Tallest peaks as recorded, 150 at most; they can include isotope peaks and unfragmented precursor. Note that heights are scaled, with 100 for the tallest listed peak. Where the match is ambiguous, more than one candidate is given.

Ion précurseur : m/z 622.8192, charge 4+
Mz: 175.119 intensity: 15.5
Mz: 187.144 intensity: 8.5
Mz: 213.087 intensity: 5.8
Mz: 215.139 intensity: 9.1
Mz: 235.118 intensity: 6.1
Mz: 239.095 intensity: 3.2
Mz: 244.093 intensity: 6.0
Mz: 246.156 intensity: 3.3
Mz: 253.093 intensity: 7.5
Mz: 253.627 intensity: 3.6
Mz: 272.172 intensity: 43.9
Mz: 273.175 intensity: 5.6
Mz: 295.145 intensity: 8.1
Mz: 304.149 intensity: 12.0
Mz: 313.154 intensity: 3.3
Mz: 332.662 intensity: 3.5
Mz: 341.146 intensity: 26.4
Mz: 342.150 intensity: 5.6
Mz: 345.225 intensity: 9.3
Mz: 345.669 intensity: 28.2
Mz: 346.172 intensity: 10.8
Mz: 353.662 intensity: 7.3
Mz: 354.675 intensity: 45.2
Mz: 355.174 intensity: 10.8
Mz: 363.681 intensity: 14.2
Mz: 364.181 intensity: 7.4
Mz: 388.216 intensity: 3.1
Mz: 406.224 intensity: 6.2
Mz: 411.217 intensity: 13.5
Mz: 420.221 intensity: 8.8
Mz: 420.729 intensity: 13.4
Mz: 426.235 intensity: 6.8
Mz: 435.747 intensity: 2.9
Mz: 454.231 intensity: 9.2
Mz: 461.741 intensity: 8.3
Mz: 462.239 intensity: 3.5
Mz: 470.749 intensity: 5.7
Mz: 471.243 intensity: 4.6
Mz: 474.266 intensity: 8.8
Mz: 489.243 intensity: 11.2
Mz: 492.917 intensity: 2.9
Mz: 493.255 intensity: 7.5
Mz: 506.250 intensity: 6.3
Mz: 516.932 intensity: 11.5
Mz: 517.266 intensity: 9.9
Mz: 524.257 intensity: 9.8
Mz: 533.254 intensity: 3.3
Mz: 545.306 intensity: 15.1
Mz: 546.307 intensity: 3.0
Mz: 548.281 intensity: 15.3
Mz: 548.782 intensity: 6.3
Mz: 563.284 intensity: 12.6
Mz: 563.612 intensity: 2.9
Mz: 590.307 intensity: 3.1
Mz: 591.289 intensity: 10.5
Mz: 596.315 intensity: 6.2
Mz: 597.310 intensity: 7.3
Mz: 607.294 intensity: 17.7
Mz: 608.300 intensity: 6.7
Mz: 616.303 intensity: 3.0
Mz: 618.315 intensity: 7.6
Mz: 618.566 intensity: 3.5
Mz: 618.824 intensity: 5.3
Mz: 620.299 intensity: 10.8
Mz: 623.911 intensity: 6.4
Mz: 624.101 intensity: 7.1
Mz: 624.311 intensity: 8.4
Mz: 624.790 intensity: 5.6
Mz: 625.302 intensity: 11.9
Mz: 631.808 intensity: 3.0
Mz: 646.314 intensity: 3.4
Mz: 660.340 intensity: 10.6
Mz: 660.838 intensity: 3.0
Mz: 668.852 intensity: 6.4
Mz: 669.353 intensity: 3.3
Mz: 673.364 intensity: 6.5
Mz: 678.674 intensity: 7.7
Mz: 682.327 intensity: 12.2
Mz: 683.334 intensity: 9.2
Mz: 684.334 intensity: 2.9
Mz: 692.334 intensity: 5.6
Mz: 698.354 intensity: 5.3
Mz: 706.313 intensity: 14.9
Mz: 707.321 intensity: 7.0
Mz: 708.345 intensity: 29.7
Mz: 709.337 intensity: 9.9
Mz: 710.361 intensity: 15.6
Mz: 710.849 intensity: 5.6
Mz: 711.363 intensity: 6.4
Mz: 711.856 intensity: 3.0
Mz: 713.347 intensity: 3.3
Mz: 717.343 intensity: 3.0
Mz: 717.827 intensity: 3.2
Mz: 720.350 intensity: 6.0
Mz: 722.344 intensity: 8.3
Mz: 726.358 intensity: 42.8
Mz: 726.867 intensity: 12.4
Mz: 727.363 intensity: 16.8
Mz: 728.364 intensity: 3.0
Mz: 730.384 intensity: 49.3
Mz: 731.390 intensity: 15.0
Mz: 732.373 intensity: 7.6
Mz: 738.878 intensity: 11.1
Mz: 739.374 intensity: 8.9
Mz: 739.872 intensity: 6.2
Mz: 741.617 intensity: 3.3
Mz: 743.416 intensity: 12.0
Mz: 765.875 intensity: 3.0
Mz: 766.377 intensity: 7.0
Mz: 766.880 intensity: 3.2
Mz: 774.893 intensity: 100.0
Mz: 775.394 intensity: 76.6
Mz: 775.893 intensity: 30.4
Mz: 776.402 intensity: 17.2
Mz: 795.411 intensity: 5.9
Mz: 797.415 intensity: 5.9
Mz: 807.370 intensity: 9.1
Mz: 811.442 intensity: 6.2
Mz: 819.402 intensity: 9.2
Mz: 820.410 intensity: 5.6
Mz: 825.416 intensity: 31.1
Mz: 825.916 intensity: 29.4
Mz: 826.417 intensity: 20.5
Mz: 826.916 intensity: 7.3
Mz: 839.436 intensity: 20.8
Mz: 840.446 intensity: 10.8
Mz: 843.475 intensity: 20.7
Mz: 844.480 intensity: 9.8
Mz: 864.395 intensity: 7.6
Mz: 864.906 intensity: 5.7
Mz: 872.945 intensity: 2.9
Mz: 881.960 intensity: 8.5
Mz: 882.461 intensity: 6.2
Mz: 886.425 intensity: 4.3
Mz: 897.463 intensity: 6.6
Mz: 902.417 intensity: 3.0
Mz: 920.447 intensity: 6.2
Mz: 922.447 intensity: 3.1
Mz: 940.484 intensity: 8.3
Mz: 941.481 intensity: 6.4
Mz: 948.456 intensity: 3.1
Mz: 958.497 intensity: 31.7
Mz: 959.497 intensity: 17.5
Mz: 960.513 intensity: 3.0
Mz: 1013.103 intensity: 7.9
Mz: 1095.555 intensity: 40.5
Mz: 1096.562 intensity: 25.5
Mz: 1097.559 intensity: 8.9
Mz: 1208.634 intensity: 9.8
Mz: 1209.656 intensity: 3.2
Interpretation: [+27.9949]-RHTTTTLTPDQIHDIGQAEVAR [0.80]
Explained peaks: y1 (175.119), y2 (246.156), y3 (345.225), y4 (474.266), y5 (545.306), y6 (673.364), y7 (730.384), y8 (843.475), y9 (958.497), y10 (1095.555), y10++ (548.281), y11 (1208.634), y12++ (668.852), y14++ (774.893), y14+++ (516.932), y15++ (825.416), y16++ (881.960), y19++++ (517.266), b4 (524.257), b5 (625.302), b5++ (313.154), b6 (726.358), b6++ (363.681), b7 (839.436), b7++ (420.221), b8 (940.484), b8++ (470.749), y9-NH3++ (471.243), y11-NH3++ (596.315), y12-NH3++ (660.340), y14-NH3++ (766.377), y16-H2O++ (872.945), b2-H2O (304.149), b4-H2O (506.250), b4-H2O++ (253.627), b5-H2O (607.294), b6-H2O (708.345), b6-H2O++ (354.675), b7-H2O++ (411.217), b8-H2O++ (461.741), b11-H2O++ (631.808), a5 (597.310), a6 (698.354), a7 (811.442), p-H2O++++ (618.315), p-NH3++++ (618.566), int. TL-CO (187.144), int. PD (213.087), int. TL (215.139), int. DQ (244.093), int. HD (253.093), int. PDQ (341.146), int. PDQI (454.231), int. PDQIH (591.289), int. PDQIHD (706.313), int. PDQ 13C (342.150), b6-H2O++ 13C (355.174), b6++ 13C (364.181), b8-H2O++ 13C (462.239), y5 13C (546.307), y10++ 13C (548.782), b5-H2O 13C (608.300), y12-NH3++ 13C (660.838), y12++ 13C (669.353), int. PDQIHD 13C (707.321), b6 13C (727.363), b6 13C2 (728.364), y7 13C (731.390), y14-NH3++ 13C (766.880), y14++ 13C (775.394), y14++ 13C2 (775.893), y15++ 13C (825.916), y15++ 13C2 (826.417), y15++ 13C3 (826.916), b7 13C (840.446), y8 13C (844.480), y16++ 13C (882.461), b8 13C (941.481), y9 13C (959.497), y10 13C (1096.562), y10 13C2 (1097.559)

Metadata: Taxonomy: Caulobacter vibrioides NA1000. Recorded for this sample: strain: NA1000; material: cells; genotype: wild type; time: exponential phase; medium: PYE; extract: SCX fraction, IMAC phosphopeptide enrichment. Cleavage enzyme: trypsin. MS/MS on Q Exactive, fragmentation by HCD.